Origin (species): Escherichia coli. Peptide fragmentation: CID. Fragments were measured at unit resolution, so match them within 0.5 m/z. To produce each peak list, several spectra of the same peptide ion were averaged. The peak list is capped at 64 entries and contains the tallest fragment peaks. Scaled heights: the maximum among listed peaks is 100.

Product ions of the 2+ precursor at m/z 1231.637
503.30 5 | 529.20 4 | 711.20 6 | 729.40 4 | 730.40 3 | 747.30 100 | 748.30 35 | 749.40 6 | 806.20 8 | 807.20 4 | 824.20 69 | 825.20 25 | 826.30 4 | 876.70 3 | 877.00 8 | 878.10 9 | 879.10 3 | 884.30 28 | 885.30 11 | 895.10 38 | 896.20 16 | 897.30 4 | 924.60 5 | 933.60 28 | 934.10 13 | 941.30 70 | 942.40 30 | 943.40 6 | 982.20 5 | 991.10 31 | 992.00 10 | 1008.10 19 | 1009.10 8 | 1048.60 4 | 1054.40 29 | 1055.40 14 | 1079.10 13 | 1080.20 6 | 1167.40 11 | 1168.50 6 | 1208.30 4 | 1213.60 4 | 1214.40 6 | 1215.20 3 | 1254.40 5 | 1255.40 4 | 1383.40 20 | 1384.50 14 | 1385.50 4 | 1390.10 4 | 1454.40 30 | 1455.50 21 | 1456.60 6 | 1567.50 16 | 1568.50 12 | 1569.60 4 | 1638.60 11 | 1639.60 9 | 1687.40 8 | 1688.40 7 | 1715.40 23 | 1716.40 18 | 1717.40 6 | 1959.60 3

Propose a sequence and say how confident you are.
1) Q[Gln->pyro-Glu]ALADDNLALAESLLGHPFAISGR (prob. 0.99)

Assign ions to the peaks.
ion	m/z
b7+	711.20
y7+	747.30
y7+ M+1	748.30
b8-H2O+	806.20
b8+	824.20
b8+ M+1	825.20
b9-H2O+	877.00
b9-NH3+	878.10
b9-NH3+ M+1	879.10
y8+	884.30
y8+ M+1	885.30
b9+	895.10
b9+ M+1	896.20
y18++	933.60
y9+	941.30
y9+ M+1	942.40
b10-NH3+ or y19++	991.10
b10+	1008.10
b10+ M+1	1009.10
y10+	1054.40
y10+ M+1	1055.40
b11+	1079.10
b11+ M+1	1080.20
y11+	1167.40
y11+ M+1	1168.50
b12+	1208.30
y12+	1254.40
y12+ M+1	1255.40
y13+	1383.40
y13+ M+1	1384.50
y14+	1454.40
y14+ M+1	1455.50
y15+	1567.50
y15+ M+1	1568.50
y16+	1638.60
y16+ M+1	1639.60
b17+	1715.40
b17+ M+1	1716.40
b19+	1959.60

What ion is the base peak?
Peak m/z 747.30 -> y7+: the last 7 residues (PFAISGR), charge 1+.